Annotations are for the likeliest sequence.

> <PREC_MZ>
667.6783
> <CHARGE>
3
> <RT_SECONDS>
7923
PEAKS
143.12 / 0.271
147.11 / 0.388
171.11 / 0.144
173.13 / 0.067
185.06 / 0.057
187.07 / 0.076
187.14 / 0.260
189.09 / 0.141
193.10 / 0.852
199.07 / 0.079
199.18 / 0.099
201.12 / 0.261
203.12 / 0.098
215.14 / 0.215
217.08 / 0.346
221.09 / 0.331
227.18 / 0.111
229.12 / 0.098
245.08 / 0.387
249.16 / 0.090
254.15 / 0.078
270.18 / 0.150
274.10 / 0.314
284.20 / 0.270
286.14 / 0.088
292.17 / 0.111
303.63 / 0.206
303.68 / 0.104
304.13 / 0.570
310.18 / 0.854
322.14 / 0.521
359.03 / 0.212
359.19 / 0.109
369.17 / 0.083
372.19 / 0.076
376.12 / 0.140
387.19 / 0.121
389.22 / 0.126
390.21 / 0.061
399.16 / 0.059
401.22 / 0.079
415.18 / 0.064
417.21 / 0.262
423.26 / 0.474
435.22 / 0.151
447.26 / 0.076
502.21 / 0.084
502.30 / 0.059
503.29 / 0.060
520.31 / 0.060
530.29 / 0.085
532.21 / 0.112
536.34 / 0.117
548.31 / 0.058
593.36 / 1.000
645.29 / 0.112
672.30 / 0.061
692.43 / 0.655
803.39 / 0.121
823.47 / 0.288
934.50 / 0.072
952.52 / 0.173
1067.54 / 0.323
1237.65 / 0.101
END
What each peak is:
m/z 147.11: y_1 +K
m/z 310.18: y_2 +Y
m/z 423.26: y_3 +I
m/z 536.34: y_4 +I
m/z 593.36: y_5 +G
m/z 692.43: y_6 +V
m/z 823.47: y_7 +M
m/z 952.52: y_8 +E
m/z 1067.54: y_9 +D
m/z 1237.65: y_11 +GI
m/z 221.09: b_2 +GY
m/z 322.14: b_3 +T
m/z 435.22: b_4 +L
m/z 548.31: b_5 +L
m/z 292.17: y_2-H2O
m/z 304.13: b_3-H2O
m/z 417.21: b_4-H2O
m/z 530.29: b_5-H2O
m/z 803.39: b_8-H2O
m/z 193.10: a_2
m/z 520.31: a_5
m/z 143.12: int(GI-CO)
m/z 171.11: int(GI)
m/z 173.13: int(LS-CO)
m/z 187.07: int(EG)
m/z 187.14: int(TL-CO)
m/z 189.09: int(SE-CO)
m/z 199.07: int(SE-H2O)
m/z 199.18: int(LL-CO)
m/z 201.12: int(LS)
m/z 215.14: int(TL)
m/z 217.08: int(SE)
m/z 227.18: int(LL)
m/z 229.12: int(ID)
m/z 245.08: int(DE)
m/z 270.18: int(VGI)
m/z 274.10: int(SEG)
m/z 284.20: int(GII)
m/z 286.14: int(GID)
m/z 376.12: int(DEM)
m/z 387.19: int(LSEG)
m/z 401.22: int(MVGI)
m/z 415.18: int(EGID)
m/z 447.26: int(GIIY)
Sequence: GYTLLSEGIDEMVGIIYK (99%)
Modified residues: none; Chemical formula: C91H145N19O29S; Precursor error: -2.3 ppm; Bond coverage: 14 of 17; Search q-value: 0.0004; Order not shown by the fragments: G1-Y2, S6-E7, G8-I9

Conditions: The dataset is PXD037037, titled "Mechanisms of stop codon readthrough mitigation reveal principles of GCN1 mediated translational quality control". Organisms in this study: Caenorhabditis elegans and Homo sapiens. The protease used was trypsin. Tandem mass spectra were obtained on Q Exactive HF by means of HCD fragmentation.